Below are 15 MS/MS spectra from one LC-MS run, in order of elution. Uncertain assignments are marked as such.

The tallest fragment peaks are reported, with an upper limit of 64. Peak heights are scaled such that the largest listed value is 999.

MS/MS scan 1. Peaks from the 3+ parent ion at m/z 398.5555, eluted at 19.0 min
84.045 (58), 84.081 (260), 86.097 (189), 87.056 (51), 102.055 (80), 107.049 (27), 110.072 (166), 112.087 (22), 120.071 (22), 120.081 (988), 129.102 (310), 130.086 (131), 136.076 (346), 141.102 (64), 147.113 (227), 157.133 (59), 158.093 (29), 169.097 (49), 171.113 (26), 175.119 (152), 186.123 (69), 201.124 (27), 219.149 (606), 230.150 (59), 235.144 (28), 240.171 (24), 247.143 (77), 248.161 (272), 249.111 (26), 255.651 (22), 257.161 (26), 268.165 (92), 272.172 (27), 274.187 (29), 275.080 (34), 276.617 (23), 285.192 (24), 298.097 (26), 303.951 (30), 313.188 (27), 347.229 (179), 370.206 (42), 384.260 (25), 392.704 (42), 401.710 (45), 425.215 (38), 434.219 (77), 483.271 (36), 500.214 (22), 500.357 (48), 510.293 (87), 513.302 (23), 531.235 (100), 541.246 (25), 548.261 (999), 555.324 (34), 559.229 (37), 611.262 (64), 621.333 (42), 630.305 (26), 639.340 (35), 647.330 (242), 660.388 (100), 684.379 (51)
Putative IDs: {"VK(cam)VGNEYVTK": "70%", "something else": "30%"}
Annotated peaks: imm(E-H2O) at 84.045, imm(K-NH3) at 84.081, imm(N) at 87.056, imm(E) at 102.055, y1-H2O at 129.102, y1-NH3 at 130.086, imm(Y) at 136.076, y1 at 147.113, y2-H2O at 230.150, y2 at 248.161, y4++ at 255.651, b2-NH3 at 268.165, b2 at 285.192, y3 at 347.229, b3 at 384.260, y4 at 510.293, b5 at 555.324, y5 at 639.340

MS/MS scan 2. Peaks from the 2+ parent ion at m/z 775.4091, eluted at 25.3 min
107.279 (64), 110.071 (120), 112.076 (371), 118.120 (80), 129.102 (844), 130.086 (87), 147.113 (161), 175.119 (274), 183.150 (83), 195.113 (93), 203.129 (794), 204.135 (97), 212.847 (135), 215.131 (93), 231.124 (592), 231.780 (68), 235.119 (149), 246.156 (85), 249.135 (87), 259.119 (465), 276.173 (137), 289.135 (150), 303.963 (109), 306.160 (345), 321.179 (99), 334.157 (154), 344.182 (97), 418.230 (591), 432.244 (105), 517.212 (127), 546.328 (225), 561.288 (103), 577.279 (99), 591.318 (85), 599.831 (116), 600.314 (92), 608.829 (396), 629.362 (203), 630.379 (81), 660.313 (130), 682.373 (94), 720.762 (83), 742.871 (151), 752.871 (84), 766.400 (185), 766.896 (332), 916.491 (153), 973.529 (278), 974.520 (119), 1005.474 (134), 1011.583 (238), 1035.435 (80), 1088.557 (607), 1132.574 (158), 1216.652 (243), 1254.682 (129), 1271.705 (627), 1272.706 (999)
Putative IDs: {"WFKN(deam)GQEIKPSSK": "98%"}
Elemental formula: C71H108N18O21
Residues the ladder does not order: G5-I8
Annotated peaks: y1-H2O at 129.102, y1-NH3 at 130.086, y1 at 147.113, a2 at 306.160, y3 at 321.179, b2 at 334.157, y4 at 418.230, y5 at 546.328, b4 at 577.279, y11-H2O++ at 599.831, y11-NH3++ at 600.314, y11++ at 608.829, y12++ at 682.373, parent-H2O++ at 766.400, parent-NH3++ at 766.896, y9 at 973.529, y10 at 1088.557, b9 at 1132.574, y11 at 1216.652

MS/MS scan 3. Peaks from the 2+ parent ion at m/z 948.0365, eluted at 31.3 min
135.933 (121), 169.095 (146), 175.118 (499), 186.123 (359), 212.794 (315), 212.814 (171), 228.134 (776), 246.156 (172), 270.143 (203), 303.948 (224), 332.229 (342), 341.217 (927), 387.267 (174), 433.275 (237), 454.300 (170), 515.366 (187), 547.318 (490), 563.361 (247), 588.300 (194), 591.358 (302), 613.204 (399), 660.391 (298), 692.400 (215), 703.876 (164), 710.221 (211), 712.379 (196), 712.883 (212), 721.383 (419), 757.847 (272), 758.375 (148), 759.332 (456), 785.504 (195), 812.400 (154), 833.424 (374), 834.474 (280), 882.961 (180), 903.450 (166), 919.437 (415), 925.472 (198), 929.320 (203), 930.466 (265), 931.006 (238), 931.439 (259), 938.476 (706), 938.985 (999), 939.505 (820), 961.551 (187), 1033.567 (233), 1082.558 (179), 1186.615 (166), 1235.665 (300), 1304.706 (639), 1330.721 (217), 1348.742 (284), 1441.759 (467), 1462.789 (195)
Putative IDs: {"VQLLHTQNTSLINTK(cam)K": "45%", "VQLLHTQNTSLINTKK(cam)": "30%", "something else": "25%"}
The peaks do not settle the modification site.
Annotated peaks, assuming the first: b2 at 228.134, y2 at 332.229, b3 at 341.217, y3 at 433.275, b4 at 454.300, y4 at 547.318, a5 at 563.361, b5 at 591.358, y5 at 660.391, b6 at 692.400, y12-H2O++ at 712.379, y12-NH3++ at 712.883, y12++ at 721.383, y14++ at 834.474, parent-NH3++ at 939.505, y8 at 961.551, y10-NH3 at 1186.615, b11 at 1235.665, y11 at 1304.706, b12-H2O at 1330.721, b12 at 1348.742, y12 at 1441.759, b13 at 1462.789

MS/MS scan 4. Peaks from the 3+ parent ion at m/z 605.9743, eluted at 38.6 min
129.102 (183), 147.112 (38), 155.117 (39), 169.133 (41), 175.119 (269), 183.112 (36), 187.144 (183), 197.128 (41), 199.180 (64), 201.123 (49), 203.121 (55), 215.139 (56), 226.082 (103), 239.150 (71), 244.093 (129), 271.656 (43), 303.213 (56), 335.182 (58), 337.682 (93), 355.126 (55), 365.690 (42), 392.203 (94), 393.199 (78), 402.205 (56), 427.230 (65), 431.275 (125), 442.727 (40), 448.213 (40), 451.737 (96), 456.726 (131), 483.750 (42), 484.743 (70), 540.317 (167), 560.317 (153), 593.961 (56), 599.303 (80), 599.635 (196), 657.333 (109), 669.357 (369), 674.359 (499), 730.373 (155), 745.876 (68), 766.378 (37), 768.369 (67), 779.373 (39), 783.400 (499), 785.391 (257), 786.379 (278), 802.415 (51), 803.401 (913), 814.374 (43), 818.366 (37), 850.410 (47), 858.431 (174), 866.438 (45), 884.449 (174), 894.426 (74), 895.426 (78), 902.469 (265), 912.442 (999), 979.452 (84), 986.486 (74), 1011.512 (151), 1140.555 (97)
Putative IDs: no confident match

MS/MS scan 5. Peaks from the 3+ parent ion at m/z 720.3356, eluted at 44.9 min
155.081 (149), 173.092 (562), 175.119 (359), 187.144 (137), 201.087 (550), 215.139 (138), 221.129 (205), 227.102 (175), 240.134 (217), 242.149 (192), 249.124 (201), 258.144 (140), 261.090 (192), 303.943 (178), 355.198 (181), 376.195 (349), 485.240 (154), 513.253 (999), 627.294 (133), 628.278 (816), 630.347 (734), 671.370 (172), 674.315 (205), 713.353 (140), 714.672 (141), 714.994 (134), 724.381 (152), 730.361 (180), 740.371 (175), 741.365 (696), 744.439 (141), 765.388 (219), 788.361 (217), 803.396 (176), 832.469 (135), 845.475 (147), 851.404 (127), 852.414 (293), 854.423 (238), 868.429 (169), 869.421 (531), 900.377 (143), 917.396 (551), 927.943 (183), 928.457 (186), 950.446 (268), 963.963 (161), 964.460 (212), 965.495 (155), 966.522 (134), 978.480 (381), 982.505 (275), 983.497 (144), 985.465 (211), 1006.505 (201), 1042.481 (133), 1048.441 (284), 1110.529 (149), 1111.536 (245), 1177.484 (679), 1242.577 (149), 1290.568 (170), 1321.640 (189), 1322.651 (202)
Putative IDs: {"KMEGDLNEMEIQLN(deam)HSNR": "95%"}
Elemental formula: C87H143N27O33S2
Residues the ladder does not order: K1-L6, S16-N17
Annotated peaks: y1 at 175.119, internal IQ at 242.149, internal ME at 261.090, y3 at 376.195, y4 at 513.253, y5 at 628.278, b6 at 674.315, y6 at 741.365, b7 at 788.361, y7-H2O at 851.404, y7 at 869.421, b8-NH3 at 900.377, b8 at 917.396, y8 at 982.505, b9 at 1048.441, y9 at 1111.536, b10 at 1177.484, y10 at 1242.577, b11 at 1290.568

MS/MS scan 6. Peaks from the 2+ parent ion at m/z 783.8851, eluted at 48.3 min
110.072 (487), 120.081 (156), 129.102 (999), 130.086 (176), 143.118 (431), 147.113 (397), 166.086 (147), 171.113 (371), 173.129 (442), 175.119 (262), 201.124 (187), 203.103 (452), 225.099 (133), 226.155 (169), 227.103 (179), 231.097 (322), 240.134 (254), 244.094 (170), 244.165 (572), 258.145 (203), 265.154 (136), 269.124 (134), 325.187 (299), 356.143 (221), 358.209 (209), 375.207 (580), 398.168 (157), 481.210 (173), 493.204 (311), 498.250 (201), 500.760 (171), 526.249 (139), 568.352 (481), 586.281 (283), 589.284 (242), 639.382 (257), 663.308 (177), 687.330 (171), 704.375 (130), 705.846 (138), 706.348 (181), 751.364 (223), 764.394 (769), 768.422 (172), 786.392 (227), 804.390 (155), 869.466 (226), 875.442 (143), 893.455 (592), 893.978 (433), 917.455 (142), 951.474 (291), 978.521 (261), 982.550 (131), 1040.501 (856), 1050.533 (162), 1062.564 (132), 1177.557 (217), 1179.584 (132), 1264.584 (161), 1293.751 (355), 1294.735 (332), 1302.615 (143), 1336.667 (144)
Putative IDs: {"TEGGATVTVKDDQVF": "85%", "something else": "15%"}
Elemental formula: C67H107N17O26
Cleavage: one end was not made by the enzyme
Residues the ladder does not order: T1-E2, G3-T6, T8-V9, K10-Q13
Annotated peaks: imm(F) at 120.081, y1 at 166.086, a2 at 203.103, b2 at 231.097, y2 at 265.154, b5-H2O at 398.168, y6 at 751.364, y8 at 951.474, y9 at 1050.533, b13 at 1302.615, y13 at 1336.667

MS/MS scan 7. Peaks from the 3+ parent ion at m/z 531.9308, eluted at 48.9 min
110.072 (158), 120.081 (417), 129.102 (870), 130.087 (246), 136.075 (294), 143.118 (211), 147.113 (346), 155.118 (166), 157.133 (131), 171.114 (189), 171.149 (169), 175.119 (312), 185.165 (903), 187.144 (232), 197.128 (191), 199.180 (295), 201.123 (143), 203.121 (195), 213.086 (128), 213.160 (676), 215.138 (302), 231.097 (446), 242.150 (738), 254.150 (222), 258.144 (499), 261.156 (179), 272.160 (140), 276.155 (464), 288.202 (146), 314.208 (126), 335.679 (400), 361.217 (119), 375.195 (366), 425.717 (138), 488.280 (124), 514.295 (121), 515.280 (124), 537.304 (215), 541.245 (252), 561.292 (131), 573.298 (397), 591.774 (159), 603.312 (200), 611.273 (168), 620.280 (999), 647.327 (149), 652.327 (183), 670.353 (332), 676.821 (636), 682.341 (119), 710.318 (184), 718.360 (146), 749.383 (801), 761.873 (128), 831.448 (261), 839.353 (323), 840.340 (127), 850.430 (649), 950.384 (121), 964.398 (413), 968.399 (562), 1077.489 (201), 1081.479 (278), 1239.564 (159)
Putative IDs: {"AGLLGTLEEM(diox)RDEK": "85%", "something else": "15%"}
Elemental formula: C65H112N18O26S
Residues the ladder does not order: G2-L3, M10-D12
Annotated peaks: y1-H2O at 129.102, y1-NH3 at 130.087, y1 at 147.113, b3 at 242.150, internal LGT-H2O at 254.150, y2-H2O at 258.144, internal LGT at 272.160, y2 at 276.155, y8++ at 541.245, y9++ at 591.774, y10-H2O++ at 611.273, y10++ at 620.280, y11++ at 676.821, y5 at 710.318, y13++ at 761.873, y6 at 839.353, y7-H2O at 950.384, y7 at 968.399, y8 at 1081.479, y10 at 1239.564

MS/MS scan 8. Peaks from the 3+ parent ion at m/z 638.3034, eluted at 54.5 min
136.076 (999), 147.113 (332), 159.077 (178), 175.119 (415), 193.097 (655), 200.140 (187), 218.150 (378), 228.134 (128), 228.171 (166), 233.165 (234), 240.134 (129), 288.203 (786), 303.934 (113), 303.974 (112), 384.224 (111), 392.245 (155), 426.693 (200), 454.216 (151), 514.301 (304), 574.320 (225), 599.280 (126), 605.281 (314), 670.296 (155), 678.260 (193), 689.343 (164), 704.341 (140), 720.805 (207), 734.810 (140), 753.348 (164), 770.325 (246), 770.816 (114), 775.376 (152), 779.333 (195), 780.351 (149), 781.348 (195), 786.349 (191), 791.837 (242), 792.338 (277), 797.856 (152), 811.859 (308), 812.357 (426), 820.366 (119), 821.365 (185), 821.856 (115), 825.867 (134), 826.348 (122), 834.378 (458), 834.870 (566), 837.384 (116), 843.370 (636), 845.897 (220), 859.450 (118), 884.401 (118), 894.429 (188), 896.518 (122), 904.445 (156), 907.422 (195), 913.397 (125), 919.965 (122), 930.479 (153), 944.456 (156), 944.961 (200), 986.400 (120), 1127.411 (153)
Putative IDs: {"VKNLTEEMAGLDENIAK and a calcium ion in place of two protons (+37.947 Da), position not fixed by the fragments": "90%"}
Annotated peaks: y1 at 147.113, y2-H2O at 200.140, y2 at 218.150, b2 at 228.171, b7++ at 426.693, y5 at 574.320, y16+++ at 605.281, b12++ at 670.296, y6 at 689.343, y13-H2O++ at 720.805, b13++ at 734.810, y14++ at 786.349, b14++ at 791.837, b14++ M+1 at 792.338, b7-H2O at 834.378, y15++ at 843.370, y8 at 859.450, y16++ at 907.422, y9 at 930.479

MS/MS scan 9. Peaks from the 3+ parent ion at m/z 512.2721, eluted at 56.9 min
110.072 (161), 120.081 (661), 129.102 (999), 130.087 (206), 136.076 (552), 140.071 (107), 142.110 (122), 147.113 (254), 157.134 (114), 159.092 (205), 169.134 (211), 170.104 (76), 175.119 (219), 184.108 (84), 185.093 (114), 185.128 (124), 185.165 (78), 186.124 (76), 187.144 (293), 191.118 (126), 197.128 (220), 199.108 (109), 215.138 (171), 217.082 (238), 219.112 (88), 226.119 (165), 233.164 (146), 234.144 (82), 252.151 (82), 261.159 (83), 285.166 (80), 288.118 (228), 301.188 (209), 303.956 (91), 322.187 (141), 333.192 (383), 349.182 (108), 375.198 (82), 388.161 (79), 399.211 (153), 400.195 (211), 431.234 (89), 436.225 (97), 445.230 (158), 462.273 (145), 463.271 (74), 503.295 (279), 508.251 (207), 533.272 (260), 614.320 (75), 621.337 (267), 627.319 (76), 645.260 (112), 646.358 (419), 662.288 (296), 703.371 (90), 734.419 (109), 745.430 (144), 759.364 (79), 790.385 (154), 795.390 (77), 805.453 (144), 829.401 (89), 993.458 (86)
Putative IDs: {"QRN(deam)FDKVLAEWK": "95%"}
Elemental formula: C70H107N19O20
Residues the ladder does not order: Q1-R2, F4-D5, A9-E10
Annotated peaks: imm(F) at 120.081, y1-H2O at 129.102, y1-NH3 at 130.087, y1 at 147.113, imm(W) at 159.092, b2 at 285.166, y2 at 333.192, b3 at 400.195, b7-H2O++ at 436.225, b7++ at 445.230, y4 at 533.272, b5-NH3 at 645.260, y5 at 646.358, b5 at 662.288, y6 at 745.430, b6 at 790.385

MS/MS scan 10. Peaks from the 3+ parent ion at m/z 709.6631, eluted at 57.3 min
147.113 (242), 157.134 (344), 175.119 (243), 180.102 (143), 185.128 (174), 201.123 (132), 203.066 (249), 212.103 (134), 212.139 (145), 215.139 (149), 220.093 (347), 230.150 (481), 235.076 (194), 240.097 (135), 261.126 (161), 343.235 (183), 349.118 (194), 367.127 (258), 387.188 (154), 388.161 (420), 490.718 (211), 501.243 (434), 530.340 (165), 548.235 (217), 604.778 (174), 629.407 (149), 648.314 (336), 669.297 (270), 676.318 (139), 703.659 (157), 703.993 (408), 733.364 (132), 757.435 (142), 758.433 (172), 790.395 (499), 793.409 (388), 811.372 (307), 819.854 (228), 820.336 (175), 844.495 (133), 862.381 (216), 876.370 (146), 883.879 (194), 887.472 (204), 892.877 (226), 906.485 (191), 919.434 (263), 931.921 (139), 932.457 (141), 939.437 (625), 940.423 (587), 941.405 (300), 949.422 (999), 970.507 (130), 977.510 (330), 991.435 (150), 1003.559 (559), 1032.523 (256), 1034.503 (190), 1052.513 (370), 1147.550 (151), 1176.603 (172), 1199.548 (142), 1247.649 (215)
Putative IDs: {"TKLEQQVDDLEGSLEQEK and a calcium ion in place of two protons (+37.947 Da), position not fixed by the fragments": "90%"}
Annotated peaks: y1 at 147.113, b2-H2O at 212.139, b2 at 230.150, b3 at 343.235, y3-NH3 at 387.188, b8++ at 490.718, b9++ at 548.235, b10++ at 604.778, b11++ at 669.297, parent-H2O+++ at 703.659, parent-NH3+++ at 703.993, y7 at 790.395, b15++ at 862.381, y15-H2O++ at 883.879, y15++ at 892.877, y8 at 919.434, y16-H2O++ at 940.423, y16++ at 949.422, y9 at 1032.523, y10 at 1147.550

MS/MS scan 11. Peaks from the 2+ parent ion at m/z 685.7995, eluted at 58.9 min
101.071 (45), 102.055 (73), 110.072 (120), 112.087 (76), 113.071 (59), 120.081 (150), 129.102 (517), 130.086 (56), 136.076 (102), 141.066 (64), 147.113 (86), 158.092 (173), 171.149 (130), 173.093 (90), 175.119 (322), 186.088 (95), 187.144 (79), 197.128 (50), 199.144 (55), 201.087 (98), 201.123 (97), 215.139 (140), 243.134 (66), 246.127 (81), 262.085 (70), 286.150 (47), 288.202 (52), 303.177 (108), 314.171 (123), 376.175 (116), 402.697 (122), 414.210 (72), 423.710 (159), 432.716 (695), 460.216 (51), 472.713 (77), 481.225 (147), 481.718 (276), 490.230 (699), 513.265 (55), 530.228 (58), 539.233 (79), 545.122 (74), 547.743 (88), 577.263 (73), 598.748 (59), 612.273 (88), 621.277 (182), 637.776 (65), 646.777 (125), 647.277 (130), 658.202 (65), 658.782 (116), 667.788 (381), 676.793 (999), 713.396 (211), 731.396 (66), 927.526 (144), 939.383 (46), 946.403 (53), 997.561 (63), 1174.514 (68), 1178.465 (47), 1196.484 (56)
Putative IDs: none found

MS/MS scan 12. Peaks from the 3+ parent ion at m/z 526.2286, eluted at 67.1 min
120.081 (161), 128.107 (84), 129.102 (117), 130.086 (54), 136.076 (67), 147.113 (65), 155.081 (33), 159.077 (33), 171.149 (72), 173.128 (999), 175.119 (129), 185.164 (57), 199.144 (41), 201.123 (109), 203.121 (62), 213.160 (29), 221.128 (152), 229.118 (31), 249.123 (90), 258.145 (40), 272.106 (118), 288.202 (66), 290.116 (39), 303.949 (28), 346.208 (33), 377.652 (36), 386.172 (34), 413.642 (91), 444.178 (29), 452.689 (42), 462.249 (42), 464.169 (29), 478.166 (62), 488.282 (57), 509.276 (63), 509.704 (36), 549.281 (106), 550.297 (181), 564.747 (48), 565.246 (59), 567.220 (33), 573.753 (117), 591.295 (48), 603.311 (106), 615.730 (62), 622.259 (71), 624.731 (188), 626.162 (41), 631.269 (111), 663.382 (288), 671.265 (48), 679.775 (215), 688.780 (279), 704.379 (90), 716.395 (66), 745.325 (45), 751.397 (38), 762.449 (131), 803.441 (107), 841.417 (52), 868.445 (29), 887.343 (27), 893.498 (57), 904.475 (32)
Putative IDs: {"SIDDLEDELYAQK with a calcium ion in place of two protons (+37.947 Da) (unlocalised)": "90%"}
Annotated peaks: y1-H2O at 129.102, y1-NH3 at 130.086, imm(Y) at 136.076, y1 at 147.113, a2 at 173.128, b2 at 201.123, internal ID at 229.118, y2-NH3 at 258.145, y3 at 346.208, y7-NH3++ at 444.178, y7++ at 452.689, y4 at 509.276, y9-H2O++ at 564.747, y9-H2O++ M+1 at 565.246, y9++ at 573.753, y10-H2O++ at 622.259, y10++ at 631.269, y11-H2O++ at 679.775, y11++ at 688.780, y12++ at 745.325, y6 at 751.397, y7-NH3 at 887.343

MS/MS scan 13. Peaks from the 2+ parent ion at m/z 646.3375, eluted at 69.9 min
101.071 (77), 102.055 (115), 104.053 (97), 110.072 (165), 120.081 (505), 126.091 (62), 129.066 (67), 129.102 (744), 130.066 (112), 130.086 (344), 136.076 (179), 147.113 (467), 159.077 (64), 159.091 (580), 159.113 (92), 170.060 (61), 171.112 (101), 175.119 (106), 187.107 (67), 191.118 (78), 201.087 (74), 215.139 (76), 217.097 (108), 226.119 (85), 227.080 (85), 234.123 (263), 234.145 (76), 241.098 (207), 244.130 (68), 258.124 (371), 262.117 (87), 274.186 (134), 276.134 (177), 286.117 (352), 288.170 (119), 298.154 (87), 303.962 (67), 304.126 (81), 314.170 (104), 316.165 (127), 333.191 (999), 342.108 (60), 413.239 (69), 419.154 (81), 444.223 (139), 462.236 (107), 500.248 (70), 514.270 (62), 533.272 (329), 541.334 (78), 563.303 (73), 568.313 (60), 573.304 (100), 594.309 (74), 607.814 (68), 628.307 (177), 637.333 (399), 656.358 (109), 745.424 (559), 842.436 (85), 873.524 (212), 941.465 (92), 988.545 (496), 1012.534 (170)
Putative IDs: {"(ac)-NFDKVLAEWK": "90%"}
Elemental formula: C61H90N14O17
Residues the ladder does not order: V5-L6
Annotated peaks: imm(E) at 102.055, imm(F) at 120.081, a1 at 129.066, y1-H2O at 129.102, y1-NH3 at 130.086, y1 at 147.113, imm(W) at 159.091, internal AE at 201.087, internal DK at 244.130, a2 at 276.134, b2-H2O at 286.117, b2 at 304.126, internal LAE at 314.170, y2-NH3 at 316.165, y2 at 333.191, internal VLAE at 413.239, b3 at 419.154, y3-H2O at 444.223, y3 at 462.236, internal LAEW at 500.248, y4 at 533.272, y9++ at 568.313, b5-H2O at 628.307, parent-H2O++ at 637.333, y6 at 745.424, y7 at 873.524, b8-H2O at 941.465, y8 at 988.545

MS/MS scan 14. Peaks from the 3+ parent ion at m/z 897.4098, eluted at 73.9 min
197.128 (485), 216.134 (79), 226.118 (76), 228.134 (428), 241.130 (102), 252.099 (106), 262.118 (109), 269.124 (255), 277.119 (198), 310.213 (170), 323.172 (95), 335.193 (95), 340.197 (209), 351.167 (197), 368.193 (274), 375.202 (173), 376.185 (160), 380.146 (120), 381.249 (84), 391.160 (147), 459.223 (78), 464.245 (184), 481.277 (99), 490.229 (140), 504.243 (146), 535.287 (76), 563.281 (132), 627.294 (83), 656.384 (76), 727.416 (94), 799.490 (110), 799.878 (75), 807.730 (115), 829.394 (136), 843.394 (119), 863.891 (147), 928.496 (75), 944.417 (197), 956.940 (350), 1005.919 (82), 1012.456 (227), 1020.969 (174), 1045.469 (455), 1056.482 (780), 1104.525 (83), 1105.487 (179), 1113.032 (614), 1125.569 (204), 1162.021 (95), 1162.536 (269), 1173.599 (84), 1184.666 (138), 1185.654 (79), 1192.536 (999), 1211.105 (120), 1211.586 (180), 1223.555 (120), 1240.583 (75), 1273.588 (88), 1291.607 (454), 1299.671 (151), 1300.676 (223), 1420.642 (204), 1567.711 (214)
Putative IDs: {"GNPVIAQWEEVEDAS(ph)EEAPLRDR": "90%"}
Elemental formula: C111H173N32O44P
Residues the ladder does not order: G1-P3, A6-Q7, W8-D13, A14-E17, P19-R23
Annotated peaks: internal PV at 197.128, a3 at 241.130, b3-NH3 at 252.099, b3 at 269.124, internal PVI at 310.213, a4 at 340.197, b4-NH3 at 351.167, b4 at 368.193, internal PVIA at 381.249, b5-NH3 at 464.245, b5 at 481.277, b6-NH3 at 535.287, y10-H3PO4++ at 563.281, y5 at 656.384, y6 at 727.416, y15-H3PO4++ at 863.891, y16-H3PO4++ at 956.940, y16++ at 1005.919, y17-H3PO4++ at 1020.969, y18-H3PO4++ at 1056.482, y18++ at 1105.487, y19-H3PO4++ at 1113.032, y10-H3PO4 at 1125.569, y19++ at 1162.021, b21-NH3++ at 1192.536, y21-H3PO4++ at 1211.105, y10 at 1223.555, y11-H3PO4 at 1240.583

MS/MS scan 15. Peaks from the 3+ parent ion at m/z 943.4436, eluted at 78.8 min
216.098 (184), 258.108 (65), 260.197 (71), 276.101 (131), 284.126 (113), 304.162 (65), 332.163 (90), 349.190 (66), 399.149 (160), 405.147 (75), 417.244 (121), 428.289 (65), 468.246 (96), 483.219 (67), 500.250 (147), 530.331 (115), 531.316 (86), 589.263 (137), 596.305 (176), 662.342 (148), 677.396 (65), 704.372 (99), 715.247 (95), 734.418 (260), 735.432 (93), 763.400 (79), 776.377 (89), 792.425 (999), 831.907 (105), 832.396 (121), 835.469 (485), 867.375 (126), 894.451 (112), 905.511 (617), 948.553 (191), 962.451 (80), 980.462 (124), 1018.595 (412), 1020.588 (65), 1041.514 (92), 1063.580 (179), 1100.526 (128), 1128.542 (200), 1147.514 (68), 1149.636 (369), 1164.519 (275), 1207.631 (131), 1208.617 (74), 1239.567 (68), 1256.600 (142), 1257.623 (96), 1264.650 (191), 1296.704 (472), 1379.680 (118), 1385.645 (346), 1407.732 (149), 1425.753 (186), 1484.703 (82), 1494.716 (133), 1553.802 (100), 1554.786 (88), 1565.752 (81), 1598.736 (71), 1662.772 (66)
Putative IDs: {"KM(ox)C(cam)LLNWSDPADDGGSDITGFIIER isolated at M+2": "99%"}
Elemental formula: C121H188N32O42S2
Residues the ladder does not order: K1-L5, S8-D9, G15-S16, E24-R25
Annotated peaks: internal DPA at 284.126, y2 at 304.162, internal DPAD at 399.149, y3 at 417.244, y4 at 530.331, b5 at 662.342, y5 at 677.396, y6 at 734.418, b6 at 776.377, y16++ at 831.907, y7 at 835.469, y8 at 948.553, b7 at 962.451, y9 at 1063.580, b9-CH4SO at 1100.526, b9 at 1164.519, y11 at 1207.631, y12 at 1264.650, y13 at 1379.680, y14 at 1494.716, y15 at 1565.752, y16 at 1662.772

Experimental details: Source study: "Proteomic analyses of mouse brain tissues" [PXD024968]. Sample from Mus musculus. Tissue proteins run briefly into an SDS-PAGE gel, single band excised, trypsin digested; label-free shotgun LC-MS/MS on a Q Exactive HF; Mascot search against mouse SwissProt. The protein sample was treated with trypsin for digestion. Fragmentation by HCD; spectra measured on Q Exactive HF.